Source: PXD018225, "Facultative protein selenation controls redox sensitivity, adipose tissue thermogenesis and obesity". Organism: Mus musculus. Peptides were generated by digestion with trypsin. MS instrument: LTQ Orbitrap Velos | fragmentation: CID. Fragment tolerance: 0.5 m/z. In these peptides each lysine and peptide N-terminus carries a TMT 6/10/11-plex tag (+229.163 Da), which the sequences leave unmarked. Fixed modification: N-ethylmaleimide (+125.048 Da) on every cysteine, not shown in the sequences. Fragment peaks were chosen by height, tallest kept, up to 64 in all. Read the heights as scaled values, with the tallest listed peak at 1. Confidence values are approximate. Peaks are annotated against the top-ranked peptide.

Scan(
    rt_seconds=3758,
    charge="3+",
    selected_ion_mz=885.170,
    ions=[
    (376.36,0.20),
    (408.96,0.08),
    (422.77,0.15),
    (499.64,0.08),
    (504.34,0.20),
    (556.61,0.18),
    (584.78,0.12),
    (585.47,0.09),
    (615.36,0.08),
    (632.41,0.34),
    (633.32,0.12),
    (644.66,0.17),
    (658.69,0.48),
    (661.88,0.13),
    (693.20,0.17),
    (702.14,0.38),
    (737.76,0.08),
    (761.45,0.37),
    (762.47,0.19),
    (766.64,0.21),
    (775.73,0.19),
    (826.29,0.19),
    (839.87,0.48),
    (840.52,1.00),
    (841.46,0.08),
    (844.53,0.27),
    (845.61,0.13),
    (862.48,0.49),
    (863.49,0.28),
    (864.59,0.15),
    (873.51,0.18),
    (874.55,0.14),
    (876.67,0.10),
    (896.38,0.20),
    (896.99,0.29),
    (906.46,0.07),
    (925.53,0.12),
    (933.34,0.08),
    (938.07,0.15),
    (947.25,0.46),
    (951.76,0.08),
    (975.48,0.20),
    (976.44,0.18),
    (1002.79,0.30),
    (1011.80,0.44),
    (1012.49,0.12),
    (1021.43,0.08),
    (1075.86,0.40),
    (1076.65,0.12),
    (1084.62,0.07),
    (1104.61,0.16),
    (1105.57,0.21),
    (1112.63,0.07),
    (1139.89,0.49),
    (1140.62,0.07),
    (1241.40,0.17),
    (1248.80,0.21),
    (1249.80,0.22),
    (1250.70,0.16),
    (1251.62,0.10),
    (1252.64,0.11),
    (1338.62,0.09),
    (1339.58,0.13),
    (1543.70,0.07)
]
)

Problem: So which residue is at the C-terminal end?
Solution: K (lysine).

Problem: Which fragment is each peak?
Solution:
- 376.36: y1+ +K
- 504.34: y2+ +Q
- 632.41: y3+ +Q
- 761.45: y4+ +E
- 862.48: y5+ +T
- 975.48: y6+ +L
- 1104.61: y7+ +E
- 1338.62: y9+ +SF
- 844.53: b3+ +KQE
- 422.77: b3++
- 499.64: b5++ +PG
- 556.61: b6++ +L
- 584.78: b7++ +G
- 658.69: b8++ +F
- 702.14: b9++ +S
- 775.73: b10++ +F
- 839.87: b11++ +E
- 947.25: b13++ +LT
- 1011.80: b14++ +E
- 1075.86: b15++ +Q
- 1139.89: b16++ +Q
- 615.36: y3-NH3+
- 766.64: b10-H2O++
- 938.07: b13-H2O++
- 1002.79: b14-H2O++
- 1140.62: a7+
- 896.38: b12++ or y14-H2O++
- 633.32: y3+ isotope
- 762.47: y4+ isotope
- 845.61: b3+ isotope
- 863.49: y5+ isotope

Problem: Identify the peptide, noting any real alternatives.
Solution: KQEPGLGFSFELTEQQK (0.99)

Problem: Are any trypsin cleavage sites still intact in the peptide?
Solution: 1: after K1.

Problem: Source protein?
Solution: Medium-chain specific acyl-CoA dehydrogenase, mitochondrial (Acadm, P45952), residues 30 to 46.